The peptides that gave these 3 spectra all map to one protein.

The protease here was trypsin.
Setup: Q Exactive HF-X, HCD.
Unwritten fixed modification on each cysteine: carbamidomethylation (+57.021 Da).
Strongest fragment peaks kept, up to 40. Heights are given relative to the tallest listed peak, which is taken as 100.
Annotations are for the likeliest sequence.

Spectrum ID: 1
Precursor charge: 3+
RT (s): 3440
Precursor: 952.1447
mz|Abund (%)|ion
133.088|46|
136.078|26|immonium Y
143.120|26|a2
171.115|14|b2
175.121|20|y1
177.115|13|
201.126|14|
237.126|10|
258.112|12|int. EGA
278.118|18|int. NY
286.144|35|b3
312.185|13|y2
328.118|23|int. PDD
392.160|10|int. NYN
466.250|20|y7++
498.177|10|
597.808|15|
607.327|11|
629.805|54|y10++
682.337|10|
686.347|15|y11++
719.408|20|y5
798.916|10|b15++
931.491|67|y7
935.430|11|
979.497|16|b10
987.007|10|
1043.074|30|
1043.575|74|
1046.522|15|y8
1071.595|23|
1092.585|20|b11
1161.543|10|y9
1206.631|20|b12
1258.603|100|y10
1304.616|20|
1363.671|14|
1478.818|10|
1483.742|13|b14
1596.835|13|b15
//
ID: GIDIEGASHVINYNLPDDPDFFIHR 0.99

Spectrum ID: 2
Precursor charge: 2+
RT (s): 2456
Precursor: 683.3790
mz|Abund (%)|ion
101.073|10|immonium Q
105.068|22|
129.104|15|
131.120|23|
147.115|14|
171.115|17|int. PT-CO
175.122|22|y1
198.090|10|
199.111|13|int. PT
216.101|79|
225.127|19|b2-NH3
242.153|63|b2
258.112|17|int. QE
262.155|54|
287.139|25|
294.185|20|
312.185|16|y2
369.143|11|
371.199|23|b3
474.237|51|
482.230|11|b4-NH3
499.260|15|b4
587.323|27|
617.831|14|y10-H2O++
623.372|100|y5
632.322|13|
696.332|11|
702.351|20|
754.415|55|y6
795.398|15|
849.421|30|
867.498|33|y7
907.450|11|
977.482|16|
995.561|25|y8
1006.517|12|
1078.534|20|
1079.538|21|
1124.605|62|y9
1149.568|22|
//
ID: IQEQLMPTIHR 0.99
Apparently also in the isolation window: SQATQFDIPDSR, 2+, precursor 682.84. Ions: b2 216.101, y2 262.155, b3 287.139, y4 474.237, y5 587.323, y6 702.351, y7 849.421, y8 977.482, y9 1078.534, y10 1149.568

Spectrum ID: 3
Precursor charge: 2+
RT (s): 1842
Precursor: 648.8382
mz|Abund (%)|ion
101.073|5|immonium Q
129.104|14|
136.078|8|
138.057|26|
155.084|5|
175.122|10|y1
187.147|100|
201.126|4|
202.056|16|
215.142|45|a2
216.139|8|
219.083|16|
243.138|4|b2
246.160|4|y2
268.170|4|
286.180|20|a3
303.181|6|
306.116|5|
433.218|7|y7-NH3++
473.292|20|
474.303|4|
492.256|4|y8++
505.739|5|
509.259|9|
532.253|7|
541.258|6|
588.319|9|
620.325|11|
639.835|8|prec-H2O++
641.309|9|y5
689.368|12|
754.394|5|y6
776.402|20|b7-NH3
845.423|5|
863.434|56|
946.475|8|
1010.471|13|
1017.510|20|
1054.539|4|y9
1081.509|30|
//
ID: ELATQIHEEAR 0.99
Apparently also in the isolation window: TIAM[Oxidation]SSTDGLQR, 2+, precursor 648.33. Ions: y2 303.181, y4 473.292, y5 588.319, y6 689.368, y8 863.434, y9 1010.471, y10 1081.509

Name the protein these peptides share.
DEAD-box ATP-dependent RNA helicase CshB (cshB, A0A1D2K914, Brochothrix thermosphacta).

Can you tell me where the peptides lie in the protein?
IQEQLMPTIHR (32-42), ELATQIHEEAR (85-95), GIDIEGASHVINYNLPDDPDFFIHR (309-333).

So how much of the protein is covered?
Covered residues: 47/447 (11%).